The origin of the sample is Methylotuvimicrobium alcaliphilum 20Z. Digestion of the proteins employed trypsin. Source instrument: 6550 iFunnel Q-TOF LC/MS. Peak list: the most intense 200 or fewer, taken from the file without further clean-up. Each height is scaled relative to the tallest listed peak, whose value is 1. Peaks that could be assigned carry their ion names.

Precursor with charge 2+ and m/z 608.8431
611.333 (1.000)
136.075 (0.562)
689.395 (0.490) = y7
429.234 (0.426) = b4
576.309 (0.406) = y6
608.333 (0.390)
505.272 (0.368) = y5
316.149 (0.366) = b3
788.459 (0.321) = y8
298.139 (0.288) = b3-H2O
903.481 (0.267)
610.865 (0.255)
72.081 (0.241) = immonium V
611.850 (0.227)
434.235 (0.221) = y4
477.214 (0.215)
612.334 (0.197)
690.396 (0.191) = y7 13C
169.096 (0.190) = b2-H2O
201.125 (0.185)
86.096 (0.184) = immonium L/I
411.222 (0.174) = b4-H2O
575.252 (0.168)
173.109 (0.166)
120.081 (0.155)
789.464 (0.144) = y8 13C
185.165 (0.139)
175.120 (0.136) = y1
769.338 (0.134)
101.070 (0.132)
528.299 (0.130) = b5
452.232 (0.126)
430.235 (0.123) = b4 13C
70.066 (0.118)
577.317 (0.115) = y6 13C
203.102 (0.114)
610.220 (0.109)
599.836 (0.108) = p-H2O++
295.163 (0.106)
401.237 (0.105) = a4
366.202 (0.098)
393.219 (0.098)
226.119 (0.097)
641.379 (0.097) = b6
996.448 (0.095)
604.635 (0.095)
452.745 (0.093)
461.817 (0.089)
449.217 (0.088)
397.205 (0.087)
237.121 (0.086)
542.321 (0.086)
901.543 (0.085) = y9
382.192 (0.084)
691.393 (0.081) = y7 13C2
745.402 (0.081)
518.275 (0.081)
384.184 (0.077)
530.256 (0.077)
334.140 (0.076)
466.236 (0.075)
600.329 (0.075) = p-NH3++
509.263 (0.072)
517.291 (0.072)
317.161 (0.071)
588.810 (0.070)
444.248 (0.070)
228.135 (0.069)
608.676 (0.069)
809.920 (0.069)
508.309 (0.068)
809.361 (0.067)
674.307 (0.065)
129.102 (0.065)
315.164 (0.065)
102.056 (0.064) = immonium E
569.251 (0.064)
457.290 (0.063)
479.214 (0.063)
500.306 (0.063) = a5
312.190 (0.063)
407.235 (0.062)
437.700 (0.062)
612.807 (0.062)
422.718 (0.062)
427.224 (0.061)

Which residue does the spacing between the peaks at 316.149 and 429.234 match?
The gap equals 113.085 and corresponds to leucine or isoleucine (L/I), which has a residue mass of 113.084.

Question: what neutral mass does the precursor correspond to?
The m/z less the proton mass (1.00728), all multiplied by 2, is 1215.672 Da.

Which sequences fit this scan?
VSEIVLAASTAR
Posterior probability: 99%